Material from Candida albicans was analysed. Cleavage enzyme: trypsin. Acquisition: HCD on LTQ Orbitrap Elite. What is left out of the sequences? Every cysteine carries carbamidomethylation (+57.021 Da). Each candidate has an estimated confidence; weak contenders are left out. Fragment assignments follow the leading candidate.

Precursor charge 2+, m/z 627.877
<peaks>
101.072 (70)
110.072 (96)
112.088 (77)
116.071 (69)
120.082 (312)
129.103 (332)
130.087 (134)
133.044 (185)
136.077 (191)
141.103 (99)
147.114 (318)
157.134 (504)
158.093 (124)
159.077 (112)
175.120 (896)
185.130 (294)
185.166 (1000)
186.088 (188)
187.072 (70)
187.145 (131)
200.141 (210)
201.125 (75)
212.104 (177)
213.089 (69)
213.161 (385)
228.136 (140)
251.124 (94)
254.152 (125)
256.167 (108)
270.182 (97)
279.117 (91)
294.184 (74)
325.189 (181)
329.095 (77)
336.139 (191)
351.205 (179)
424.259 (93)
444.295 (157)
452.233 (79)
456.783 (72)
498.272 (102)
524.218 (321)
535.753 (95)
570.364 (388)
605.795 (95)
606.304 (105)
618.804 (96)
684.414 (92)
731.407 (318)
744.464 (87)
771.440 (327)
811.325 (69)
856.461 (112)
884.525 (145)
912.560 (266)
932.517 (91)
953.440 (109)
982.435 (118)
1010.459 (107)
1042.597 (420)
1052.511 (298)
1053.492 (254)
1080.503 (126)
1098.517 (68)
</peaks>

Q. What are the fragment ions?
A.
| m/z | ion |
|---|---|
| 129.103 | y1-H2O |
| 130.087 | y1-NH3 |
| 147.114 | y1 |
| 185.166 | a2 |
| 213.161 | b2 |
| 270.182 | b3 |
| 325.189 | int PNL |
| 424.259 | int PNLV |
| 570.364 | y5 |
| 684.414 | y6 |
| 771.440 | y7 |
| 884.525 | y8 |
| 1042.597 | y10 |

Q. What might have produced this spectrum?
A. VLGTLSNPNLVK
Confidence: 99%

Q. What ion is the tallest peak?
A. You are looking at a2 at m/z 185.166, which corresponds to the first 2 residues (VL), charge 1+, minus CO.